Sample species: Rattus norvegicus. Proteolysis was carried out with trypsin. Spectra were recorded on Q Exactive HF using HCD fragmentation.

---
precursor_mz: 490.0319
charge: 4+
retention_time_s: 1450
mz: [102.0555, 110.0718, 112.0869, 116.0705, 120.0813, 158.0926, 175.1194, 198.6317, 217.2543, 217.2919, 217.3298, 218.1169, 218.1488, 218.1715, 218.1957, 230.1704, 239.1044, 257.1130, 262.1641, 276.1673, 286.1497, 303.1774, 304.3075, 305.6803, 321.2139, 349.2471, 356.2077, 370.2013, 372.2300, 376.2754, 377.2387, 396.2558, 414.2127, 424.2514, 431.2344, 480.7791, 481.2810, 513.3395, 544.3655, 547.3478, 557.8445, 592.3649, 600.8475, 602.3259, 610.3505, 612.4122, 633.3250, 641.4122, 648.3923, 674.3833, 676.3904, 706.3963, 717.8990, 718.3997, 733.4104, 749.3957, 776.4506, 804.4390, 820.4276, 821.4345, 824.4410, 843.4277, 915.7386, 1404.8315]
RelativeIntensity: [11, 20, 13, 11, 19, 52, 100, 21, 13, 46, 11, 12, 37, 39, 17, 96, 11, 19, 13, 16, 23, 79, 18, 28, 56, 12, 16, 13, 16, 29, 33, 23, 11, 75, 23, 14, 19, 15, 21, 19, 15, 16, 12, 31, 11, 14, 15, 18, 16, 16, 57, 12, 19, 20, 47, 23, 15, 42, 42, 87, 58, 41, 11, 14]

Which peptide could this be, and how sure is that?
(+229.16)-GHVSFK(+229.16)PSLDQQR
Reliability: 0.99
Also possible: none

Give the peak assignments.
110.07 is Imm-H, 112.09 is Imm-R-NH3, 120.08 is Imm-F, 158.09 is y1-NH3, 175.12 is y1, 230.17 is whole tag, 262.16 is b3++, 286.15 is y2-NH3, 303.18 is y2, 305.68 is b4++, 372.23 is b6+++, 396.26 is a2, 414.21 is y3-NH3, 424.25 is b2, 431.23 is y3, 557.84 is b6++, 592.36 is internal SFK(+229.16), 600.85 is y8++, 610.35 is b4, 674.38 is y9++, 717.90 is y10++, 718.40 is y10++ 13C, 843.43 is y7

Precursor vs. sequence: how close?
The deviation from the calculated m/z of 490.0309 is +1.9 ppm.

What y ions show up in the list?
y1, y2, y3, y7, y8, y9 and y10.